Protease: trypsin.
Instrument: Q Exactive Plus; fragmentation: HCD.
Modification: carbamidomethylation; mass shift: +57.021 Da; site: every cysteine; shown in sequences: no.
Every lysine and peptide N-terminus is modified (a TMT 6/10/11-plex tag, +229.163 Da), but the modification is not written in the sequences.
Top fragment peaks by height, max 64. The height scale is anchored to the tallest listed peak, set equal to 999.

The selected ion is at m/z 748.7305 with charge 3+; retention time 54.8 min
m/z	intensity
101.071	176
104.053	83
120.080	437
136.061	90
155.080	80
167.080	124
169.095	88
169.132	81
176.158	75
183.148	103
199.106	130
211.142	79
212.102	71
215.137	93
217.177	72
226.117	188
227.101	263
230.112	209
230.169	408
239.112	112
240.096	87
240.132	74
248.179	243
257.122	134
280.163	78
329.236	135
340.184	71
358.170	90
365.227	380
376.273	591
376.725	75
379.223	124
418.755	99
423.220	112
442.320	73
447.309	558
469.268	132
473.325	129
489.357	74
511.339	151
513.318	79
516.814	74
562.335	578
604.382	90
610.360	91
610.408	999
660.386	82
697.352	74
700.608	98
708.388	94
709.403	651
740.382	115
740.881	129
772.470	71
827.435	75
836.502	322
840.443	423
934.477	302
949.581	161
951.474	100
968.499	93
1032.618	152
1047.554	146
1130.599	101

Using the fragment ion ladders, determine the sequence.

The 3+ precursor at m/z 748.7305 corresponds to a neutral mass of 2243.170 Da.

y ions in order from the C-terminus, measured from water plus a proton (19.018):
y1 376.273: +357.255 = K(+229.16)
y2 447.309: +71.036 = A
y3 562.335: +115.026 = D
y4 709.403: +147.068 = F
y5 840.443: +131.040 = M
y6 968.499: +128.056 = Q
Taking the last y ion from MH+ leaves 1275.68 = unidentified residues

b ladder as read from the N-terminus, with a proton (1.007) as the base:
b1 329.236: +328.229 = V with the terminal +229.16
b2 442.320: +113.084 = L/I
b 708.388: +266.068 = unidentified residues
b 934.477: +226.089 = a gap (could be E + P, in either order)
b 1047.554: +113.077 = L/I

Joining the ladders at b 1047.554 and y 968.499: 229.13 = unidentified residues

Combined: VL{266.068}{226.089}L{229.13}QMFDAK. These steps give only the mass of each gap. Each L may be isoleucine.

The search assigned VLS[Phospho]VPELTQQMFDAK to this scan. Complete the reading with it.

S[Phospho]V accounts for the 266.068 gap (calc. 266.067).
PE accounts for the 226.089 gap (calc. 226.095).
TQ accounts for the 229.13 gap (calc. 229.106).
Whole peptide: calculated 2243.168 Da, measured 2243.170.

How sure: 0.99
Assignments: 610.408 b4-H3PO4, 709.403 y4, 376.273 y1, 562.335 y3, 447.309 y2, 120.080 immonium F, 840.443 y5, 230.169 intact tag, 836.502 b6-H3PO4, 934.477 b6, 227.101 internal-PE, 230.112 internal-TQ, 101.071 immonium Q, 949.581 b7-H3PO4, 511.339 b3-H3PO4, 1047.554 b7, 329.236 b1, 257.122 internal-QQ, 199.106 internal-PE-CO, 1130.599 b8-H2O, 951.474 y6-NH3, 708.388 b4, 215.137 internal-LT, 968.499 y6, 358.170 internal-TQQ, 104.053 immonium M, 442.320 b2, 340.184 internal-PEL, 212.102 internal-TQ-H2O